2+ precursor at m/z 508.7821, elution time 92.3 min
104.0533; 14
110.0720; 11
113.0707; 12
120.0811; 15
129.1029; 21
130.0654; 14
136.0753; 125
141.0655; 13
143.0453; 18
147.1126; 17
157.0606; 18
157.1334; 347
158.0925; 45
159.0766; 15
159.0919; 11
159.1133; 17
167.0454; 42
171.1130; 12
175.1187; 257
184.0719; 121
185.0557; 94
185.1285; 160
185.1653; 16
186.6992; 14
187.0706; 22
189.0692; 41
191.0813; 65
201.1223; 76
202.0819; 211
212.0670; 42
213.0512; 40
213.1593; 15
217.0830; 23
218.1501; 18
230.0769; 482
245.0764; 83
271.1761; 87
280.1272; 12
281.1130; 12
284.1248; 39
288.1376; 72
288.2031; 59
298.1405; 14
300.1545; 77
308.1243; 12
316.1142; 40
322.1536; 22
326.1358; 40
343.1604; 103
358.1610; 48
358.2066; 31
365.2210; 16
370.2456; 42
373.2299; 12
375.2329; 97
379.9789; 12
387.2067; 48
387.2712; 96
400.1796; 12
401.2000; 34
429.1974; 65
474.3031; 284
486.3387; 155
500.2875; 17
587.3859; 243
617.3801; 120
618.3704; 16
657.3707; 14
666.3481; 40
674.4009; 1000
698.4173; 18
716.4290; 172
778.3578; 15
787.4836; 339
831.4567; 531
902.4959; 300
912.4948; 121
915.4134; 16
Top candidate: NDIGMVVIR
Estimated confidence: 0.99
Modified residues: none; Formula: C43H77N13O13S; Cleavages seen: 7 of 8; Observed mass: 1015.550 Da; Order taken from the database: N1-D2
Peak identities:
M immonium: 104.0533
y1-NH3: 158.0925
int(IG): 171.1130
y1: 175.1187
int(VI-CO): 185.1653
int(GM): 189.0692
a2: 202.0819
b2-H2O: 212.0670
b2-NH3: 213.0512
int(VI): 213.1593
b2: 230.0769
y2-NH3: 271.1761
int(GMV): 288.1376
y2: 288.2031
b3-NH3: 326.1358
b3: 343.1604
y3-NH3: 370.2456
int(GMVV): 387.2067
y3: 387.2712
b4: 400.1796
y4: 486.3387
y5: 617.3801
y6-NH3: 657.3707
y6: 674.4009
y7: 787.4836

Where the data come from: Cleavage enzyme: trypsin. Recorded on Q Exactive.